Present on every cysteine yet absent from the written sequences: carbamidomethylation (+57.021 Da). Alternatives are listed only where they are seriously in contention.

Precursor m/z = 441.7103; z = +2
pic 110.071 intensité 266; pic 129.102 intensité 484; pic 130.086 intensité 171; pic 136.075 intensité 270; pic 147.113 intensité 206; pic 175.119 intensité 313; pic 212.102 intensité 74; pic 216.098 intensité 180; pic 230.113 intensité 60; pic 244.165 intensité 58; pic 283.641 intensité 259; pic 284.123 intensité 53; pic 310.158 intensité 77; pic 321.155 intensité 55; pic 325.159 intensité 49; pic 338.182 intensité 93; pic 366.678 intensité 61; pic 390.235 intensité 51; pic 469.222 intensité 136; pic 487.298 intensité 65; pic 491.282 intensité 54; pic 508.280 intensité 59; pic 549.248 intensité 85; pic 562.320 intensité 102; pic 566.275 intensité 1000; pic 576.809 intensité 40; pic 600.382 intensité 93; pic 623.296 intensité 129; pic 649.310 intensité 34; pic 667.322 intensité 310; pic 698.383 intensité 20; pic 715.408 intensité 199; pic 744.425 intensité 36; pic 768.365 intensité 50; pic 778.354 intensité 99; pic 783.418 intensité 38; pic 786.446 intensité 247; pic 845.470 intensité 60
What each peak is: 136.075 (imm Y), 175.119 (y1), 216.098 (b2), 283.641 (y4^2), 321.155 (y2-NH3), 325.159 (y5-H2O^2), 338.182 (y2), 469.222 (y3), 549.248 (y4-NH3), 566.275 (y4), 649.310 (y5-H2O), 667.322 (y5), 768.365 (y6)
Match: NTTPMYR (confidence 99%)
Elemental formula: C37H59N11O12S; Precursor error: -0.6 ppm; Share of listed intensity explained: 50%; Backbone bonds with an ion: 6 of 6; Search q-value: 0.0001; Protein: Cyclin-G-associated kinase (GAK, O14976); Order not shown by the fragments: none

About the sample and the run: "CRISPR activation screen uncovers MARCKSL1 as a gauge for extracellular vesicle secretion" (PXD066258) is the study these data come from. Organism: Homo sapiens. Cleavage enzyme: trypsin. The spectra were recorded with HCD fragmentation.